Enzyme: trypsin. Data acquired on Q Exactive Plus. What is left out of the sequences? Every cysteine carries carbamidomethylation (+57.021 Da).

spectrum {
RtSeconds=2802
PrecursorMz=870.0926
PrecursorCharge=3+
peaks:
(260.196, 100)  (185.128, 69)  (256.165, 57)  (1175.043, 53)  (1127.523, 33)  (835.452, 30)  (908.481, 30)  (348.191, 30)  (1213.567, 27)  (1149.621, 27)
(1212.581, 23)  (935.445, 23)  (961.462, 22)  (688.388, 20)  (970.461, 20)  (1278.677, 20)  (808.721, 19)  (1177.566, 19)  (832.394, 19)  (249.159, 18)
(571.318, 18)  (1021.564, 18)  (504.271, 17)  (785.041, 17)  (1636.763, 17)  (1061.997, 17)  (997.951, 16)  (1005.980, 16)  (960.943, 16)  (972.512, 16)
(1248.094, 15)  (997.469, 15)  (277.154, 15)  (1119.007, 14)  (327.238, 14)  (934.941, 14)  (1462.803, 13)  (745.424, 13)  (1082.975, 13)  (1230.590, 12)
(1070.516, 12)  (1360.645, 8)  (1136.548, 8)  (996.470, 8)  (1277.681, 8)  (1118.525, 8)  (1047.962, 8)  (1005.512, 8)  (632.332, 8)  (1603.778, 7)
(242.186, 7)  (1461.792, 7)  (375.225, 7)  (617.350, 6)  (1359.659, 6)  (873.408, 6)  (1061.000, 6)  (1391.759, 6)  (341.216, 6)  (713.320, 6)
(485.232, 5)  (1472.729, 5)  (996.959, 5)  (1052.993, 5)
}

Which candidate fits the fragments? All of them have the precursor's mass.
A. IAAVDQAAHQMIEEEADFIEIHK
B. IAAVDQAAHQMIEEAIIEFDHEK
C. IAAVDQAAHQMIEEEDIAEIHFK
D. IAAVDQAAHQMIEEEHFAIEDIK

IAAVDQAAHQMIEEEHFAIEDIK, choice D. Match counts for b and y ions: 16 for A, 14 for B, 16 for C and 26 for D.

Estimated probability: 99%
Peak labels:
260.196,y2
375.225,y3
504.271,y4
617.350,y5
688.388,y6
835.452,y7
972.512,y8
1230.590,y10
1359.659,y11
1472.729,y12
1603.778,y13
934.941,y15++
970.461,y16++
1005.980,y17++
1127.523,y19++
785.041,y20+++
1212.581,y21++
808.721,y21+++
1248.094,y22++
832.394,y22+++
185.128,b2
256.165,b3
1005.512,b10
1136.548,b11
1636.763,b15
960.943,b17++
996.470,b18++
1052.993,b19++
1175.043,b21++
242.186,y2-H2O
1213.567,y10-NH3
961.462,y16-H2O++
997.469,y17-NH3++
1061.000,y18-H2O++
1119.007,y19-NH3++
1118.525,b11-H2O
1360.645,b13-H2O
935.445,y15++ iso1